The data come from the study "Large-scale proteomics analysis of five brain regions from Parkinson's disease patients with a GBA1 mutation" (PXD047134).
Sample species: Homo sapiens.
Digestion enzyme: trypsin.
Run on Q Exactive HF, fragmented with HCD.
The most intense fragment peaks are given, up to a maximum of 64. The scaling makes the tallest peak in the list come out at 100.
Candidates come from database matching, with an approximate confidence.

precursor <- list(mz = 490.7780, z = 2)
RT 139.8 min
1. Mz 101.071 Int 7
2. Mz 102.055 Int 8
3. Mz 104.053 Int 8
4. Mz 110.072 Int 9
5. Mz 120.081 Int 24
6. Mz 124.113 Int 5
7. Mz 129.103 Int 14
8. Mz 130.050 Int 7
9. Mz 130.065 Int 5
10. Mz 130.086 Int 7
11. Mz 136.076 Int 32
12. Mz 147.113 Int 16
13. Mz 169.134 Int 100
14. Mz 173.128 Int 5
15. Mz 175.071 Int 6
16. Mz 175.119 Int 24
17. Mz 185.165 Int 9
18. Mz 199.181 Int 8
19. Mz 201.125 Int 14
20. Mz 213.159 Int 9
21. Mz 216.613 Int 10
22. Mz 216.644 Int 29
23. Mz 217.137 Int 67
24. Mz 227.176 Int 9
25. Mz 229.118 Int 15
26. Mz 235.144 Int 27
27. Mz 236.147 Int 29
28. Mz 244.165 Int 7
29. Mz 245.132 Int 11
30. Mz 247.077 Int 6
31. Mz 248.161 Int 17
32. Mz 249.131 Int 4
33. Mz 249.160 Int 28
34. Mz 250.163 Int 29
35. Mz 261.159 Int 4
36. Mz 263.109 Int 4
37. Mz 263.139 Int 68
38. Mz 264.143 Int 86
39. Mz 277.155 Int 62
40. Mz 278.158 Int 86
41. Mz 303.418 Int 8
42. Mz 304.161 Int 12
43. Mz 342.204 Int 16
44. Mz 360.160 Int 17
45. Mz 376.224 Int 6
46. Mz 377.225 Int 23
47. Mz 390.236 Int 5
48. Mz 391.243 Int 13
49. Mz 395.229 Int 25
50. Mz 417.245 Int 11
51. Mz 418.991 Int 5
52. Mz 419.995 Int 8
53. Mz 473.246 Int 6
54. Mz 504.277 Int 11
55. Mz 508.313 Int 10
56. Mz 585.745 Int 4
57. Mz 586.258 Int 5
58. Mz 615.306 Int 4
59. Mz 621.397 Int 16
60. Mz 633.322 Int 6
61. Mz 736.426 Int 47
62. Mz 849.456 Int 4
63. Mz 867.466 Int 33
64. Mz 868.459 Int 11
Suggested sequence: LMDLLFTK (prob. 99%)
Calculated mass: 979.5412 Da; Error: +0.2 ppm; Bond coverage: 7 of 7; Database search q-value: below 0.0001; Organism: Homo sapiens; Observed mass: 979.541 Da; Residues the ladder does not order: none
What each peak is:
147.113  y1
248.161  y2
395.229  y3
508.313  y4
621.397  y5
736.426  y6
867.466  y7
245.132  b2
360.160  b3
473.246  b4
129.103  y1-H2O
130.086  y1-NH3
849.456  y7-H2O
217.137  a2
342.204  DLL internal
104.053  M immonium
120.081  F immonium